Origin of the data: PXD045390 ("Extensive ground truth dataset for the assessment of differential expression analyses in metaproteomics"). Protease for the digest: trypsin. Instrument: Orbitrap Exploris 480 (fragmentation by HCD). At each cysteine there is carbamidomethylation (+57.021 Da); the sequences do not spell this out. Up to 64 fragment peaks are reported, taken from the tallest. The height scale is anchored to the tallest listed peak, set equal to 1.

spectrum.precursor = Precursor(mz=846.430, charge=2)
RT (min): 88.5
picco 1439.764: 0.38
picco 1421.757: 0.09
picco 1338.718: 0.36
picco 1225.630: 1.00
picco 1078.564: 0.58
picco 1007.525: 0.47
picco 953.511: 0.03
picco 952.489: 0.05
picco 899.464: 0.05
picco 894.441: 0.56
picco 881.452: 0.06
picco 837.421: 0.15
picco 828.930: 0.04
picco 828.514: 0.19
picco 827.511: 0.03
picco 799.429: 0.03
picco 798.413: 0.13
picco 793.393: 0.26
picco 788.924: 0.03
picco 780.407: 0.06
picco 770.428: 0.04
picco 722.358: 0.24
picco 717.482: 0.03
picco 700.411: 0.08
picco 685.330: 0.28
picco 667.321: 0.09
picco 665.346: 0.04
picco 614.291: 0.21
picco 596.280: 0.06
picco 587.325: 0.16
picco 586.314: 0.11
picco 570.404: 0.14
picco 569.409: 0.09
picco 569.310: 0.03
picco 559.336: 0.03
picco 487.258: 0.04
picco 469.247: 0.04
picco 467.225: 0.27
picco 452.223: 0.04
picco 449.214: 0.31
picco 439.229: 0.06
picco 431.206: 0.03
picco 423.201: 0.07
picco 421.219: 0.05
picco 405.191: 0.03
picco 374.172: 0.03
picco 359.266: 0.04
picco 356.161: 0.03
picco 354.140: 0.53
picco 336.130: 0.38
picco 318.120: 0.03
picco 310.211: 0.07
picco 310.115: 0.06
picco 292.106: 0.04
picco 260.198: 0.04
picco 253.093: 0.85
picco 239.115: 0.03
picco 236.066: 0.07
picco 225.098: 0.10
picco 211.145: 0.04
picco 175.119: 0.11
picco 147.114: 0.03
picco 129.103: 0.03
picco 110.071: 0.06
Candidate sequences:
* DHTIFALTAGNVNYR	99%
PTMs: none
Elemental formula: C75H114N22O23
Calculated mass: 1690.8427 Da
Neutral mass: 1690.845 Da
Stretches of unproven order: D1-H2, G10-V12, N13-Y14
Ion assignments: 110.071 (Imm-H), 175.119 (y1), 225.098 (a2), 239.115 (HT internal), 253.093 (b2), 336.130 (b3-H2O), 354.140 (b3), 439.229 (a4), 449.214 (b4-H2O), 452.223 (y3), 467.225 (b4), 596.280 (b5-H2O), 614.291 (b5), 667.321 (b6-H2O), 685.330 (b6), 722.358 (y6), 780.407 (b7-H2O), 793.393 (y7), 798.413 (b7), 837.421 (prec-H2O(2+)), 881.452 (b8-H2O), 894.441 (y8), 899.464 (b8), 952.489 (b9-H2O), 1007.525 (y9), 1078.564 (y10), 1225.630 (y11), 1338.718 (y12), 1421.757 (y13-H2O), 1439.764 (y13)